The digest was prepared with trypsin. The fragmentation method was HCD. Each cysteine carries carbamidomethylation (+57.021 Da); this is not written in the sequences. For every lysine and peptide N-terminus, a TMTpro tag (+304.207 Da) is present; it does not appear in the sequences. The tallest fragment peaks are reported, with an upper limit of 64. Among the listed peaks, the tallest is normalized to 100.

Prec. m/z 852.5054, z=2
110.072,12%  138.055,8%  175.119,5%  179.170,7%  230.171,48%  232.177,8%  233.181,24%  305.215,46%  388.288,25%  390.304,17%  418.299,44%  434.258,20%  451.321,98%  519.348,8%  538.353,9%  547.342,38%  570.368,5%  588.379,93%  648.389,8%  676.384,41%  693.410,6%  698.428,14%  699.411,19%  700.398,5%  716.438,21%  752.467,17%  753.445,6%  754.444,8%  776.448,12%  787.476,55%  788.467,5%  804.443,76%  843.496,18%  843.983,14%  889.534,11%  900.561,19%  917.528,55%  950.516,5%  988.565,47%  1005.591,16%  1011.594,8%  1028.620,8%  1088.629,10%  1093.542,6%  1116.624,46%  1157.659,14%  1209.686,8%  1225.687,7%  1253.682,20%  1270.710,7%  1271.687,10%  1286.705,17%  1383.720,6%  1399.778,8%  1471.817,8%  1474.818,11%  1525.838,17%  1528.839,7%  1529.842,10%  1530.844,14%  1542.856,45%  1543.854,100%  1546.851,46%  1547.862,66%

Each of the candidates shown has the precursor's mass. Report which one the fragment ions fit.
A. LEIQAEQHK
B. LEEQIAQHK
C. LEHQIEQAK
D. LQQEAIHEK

B - LEEQIAQHK.

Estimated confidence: 99%
Fragment matches: 451.321 is y1, 588.379 is y2, 716.438 is y3, 787.476 is y4, 900.561 is y5, 1028.620 is y6, 1157.659 is y7, 1286.705 is y8, 418.299 is b1, 547.342 is b2, 676.384 is b3, 804.443 is b4, 917.528 is b5, 988.565 is b6, 1116.624 is b7, 1253.682 is b8, 570.368 is y2-H2O, 698.428 is y3-H2O, 699.411 is y3-NH3, 1011.594 is y6-NH3, 390.304 is a1, 519.348 is a2, 648.389 is a3, 776.448 is a4, 889.534 is a5, 1088.629 is a7, 1225.687 is a8, 843.496 is parent-H2O++, 843.983 is parent-NH3++, 110.072 is imm(H), 305.215 is whole tag